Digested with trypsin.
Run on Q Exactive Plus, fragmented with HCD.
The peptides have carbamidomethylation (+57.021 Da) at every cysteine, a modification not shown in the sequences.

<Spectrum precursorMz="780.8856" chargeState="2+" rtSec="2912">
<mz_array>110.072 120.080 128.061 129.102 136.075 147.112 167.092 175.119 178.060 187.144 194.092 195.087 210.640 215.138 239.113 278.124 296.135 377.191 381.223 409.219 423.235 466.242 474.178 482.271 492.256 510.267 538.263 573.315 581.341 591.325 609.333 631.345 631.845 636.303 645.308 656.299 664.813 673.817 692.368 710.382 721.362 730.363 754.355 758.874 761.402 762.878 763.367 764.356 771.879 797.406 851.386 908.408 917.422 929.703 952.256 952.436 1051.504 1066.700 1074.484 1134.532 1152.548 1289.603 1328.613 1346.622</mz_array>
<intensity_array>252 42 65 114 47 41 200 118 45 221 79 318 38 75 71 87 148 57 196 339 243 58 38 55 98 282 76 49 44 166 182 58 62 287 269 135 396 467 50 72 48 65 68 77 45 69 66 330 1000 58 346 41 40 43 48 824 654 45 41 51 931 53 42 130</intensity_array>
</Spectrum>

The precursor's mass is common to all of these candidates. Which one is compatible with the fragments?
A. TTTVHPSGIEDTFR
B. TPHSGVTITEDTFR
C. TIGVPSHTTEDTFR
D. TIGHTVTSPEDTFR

Select D (TIGHTVTSPEDTFR). In terms of matched b and y ions, the counts are 4 for A, 4 for B, 10 for C and 19 for D.

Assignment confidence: 99%
Ion assignments: 110.072 (H immonium), 120.080 (F immonium), 167.092 (internal-GH-CO), 175.119 (y(1)+), 187.144 (a(2)+), 195.087 (internal-GH), 215.138 (b(2)+), 239.113 (internal-HT), 278.124 (internal-GHT-H2O), 296.135 (internal-GHT), 381.223 (a(4)+), 409.219 (b(4)+), 423.235 (y(3)+), 482.271 (a(5)+), 492.256 (b(5)-H2O+), 510.267 (b(5)+), 538.263 (y(4)+), 581.341 (a(6)+), 591.325 (b(6)-H2O+), 609.333 (b(6)+), 636.303 (y(11)-H2O++), 645.308 (y(11)++), 664.813 (y(12)-H2O++), 673.817 (y(12)++), 692.368 (b(7)-H2O+), 710.382 (b(7)+), 721.362 (y(13)-H2O++), 730.363 (y(13)++), 764.356 (y(6)+), 771.879 (p-H2O++), 797.406 (b(8)+), 851.386 (y(7)+), 952.436 (y(8)+), 1051.504 (y(9)+), 1134.532 (y(10)-H2O+), 1152.548 (y(10)+), 1289.603 (y(11)+), 1328.613 (y(12)-H2O+), 1346.622 (y(12)+)